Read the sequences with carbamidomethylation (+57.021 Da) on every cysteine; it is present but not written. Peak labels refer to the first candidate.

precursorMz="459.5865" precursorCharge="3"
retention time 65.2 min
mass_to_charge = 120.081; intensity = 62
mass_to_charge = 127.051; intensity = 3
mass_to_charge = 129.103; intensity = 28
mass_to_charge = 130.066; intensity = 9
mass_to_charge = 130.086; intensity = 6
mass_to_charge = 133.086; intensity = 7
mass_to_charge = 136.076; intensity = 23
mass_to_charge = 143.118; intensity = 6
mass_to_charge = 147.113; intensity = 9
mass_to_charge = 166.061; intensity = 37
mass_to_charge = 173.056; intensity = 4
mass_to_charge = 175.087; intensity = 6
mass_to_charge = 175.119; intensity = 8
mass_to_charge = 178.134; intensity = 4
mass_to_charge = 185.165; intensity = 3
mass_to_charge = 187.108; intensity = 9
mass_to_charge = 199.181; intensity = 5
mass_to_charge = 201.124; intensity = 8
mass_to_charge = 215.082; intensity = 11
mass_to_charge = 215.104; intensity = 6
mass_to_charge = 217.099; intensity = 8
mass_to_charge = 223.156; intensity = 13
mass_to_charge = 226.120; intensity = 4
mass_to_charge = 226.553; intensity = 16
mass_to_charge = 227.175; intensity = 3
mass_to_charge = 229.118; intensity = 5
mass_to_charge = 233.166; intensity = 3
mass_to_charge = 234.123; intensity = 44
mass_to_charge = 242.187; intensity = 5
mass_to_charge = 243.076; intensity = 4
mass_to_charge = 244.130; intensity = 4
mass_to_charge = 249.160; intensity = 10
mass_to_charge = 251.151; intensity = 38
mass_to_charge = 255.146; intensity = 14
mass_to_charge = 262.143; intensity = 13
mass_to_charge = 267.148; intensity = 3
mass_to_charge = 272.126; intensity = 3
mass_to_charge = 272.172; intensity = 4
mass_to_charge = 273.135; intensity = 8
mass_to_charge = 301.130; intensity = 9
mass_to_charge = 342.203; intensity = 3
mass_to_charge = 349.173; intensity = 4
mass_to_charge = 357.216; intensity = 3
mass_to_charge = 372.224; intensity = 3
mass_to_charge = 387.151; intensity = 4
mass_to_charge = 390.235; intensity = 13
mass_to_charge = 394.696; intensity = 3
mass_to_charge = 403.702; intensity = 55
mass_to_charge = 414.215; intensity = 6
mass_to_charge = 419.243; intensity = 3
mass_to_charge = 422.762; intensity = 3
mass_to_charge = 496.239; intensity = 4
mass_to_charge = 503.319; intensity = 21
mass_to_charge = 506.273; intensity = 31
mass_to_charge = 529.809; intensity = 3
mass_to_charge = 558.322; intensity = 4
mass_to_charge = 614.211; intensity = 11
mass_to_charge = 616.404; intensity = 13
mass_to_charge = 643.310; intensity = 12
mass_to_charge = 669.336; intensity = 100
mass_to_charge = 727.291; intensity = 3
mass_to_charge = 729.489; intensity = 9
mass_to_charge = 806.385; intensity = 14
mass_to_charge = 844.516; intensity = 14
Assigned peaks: 120.08 immonium F; 129.10 y1-H2O; 130.09 y1-NH3; 147.11 y1; 187.11 y3-NH3²⁺; 234.12 a2; 244.13 y2-H2O; 262.14 y2; 272.13 internal-GDV; 301.13 b3-H2O; 342.20 internal-DLI; 357.22 internal-IKD; 372.22 y3-H2O; 387.15 internal-GDVD; 390.24 y3; 422.76 y7²⁺; 503.32 y4; 529.81 y9²⁺; 558.32 y10²⁺; 616.40 y5; 729.49 y6; 844.52 y7
First choice: NFGDVDLIIKDK
Estimated confidence: confident
Lower-ranked matches: none in contention
Modifications: none
Error: +2.1 ppm
From protein: ABC-type transport system, involved in lipoprotein release, permease component (Ferpe_0099, H9U9R8)
Taxon: Fervidobacterium pennivorans
Precursor neutral mass: 1375.738 Da

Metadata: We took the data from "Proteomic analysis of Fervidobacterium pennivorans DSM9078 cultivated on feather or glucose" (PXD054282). Organism: Fervidobacterium pennivorans DSM 9078. Protease: trypsin. Acquisition was done on Orbitrap Exploris 480.